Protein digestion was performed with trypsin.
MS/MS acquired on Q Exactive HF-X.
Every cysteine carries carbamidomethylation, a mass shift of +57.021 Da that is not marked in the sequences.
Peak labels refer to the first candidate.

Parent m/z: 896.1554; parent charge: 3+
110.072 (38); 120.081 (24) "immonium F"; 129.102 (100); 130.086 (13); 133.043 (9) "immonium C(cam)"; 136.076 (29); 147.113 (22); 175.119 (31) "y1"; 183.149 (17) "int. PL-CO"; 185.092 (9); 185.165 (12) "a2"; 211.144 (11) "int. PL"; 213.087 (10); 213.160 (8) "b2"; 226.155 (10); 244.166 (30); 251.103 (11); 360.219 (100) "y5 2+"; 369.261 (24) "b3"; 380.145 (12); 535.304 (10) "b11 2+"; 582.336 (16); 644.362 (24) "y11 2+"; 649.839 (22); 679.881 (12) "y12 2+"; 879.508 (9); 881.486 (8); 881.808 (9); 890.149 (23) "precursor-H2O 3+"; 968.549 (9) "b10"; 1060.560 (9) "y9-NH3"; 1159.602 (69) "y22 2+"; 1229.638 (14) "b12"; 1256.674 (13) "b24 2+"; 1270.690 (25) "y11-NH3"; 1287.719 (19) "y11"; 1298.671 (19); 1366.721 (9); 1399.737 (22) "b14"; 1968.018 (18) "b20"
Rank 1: VLRPGSSASLTCVAPLSGVDFQLRR
Estimated confidence: probable
Theoretical neutral mass: 2685.4385 Da
Precursor mass error: +2.2 ppm
Intensity explained: 57%
Neutral mass: 2685.444 Da
Order not fixed by the main ion series: V1-L2, P4-L10, P15-D20, F21-R24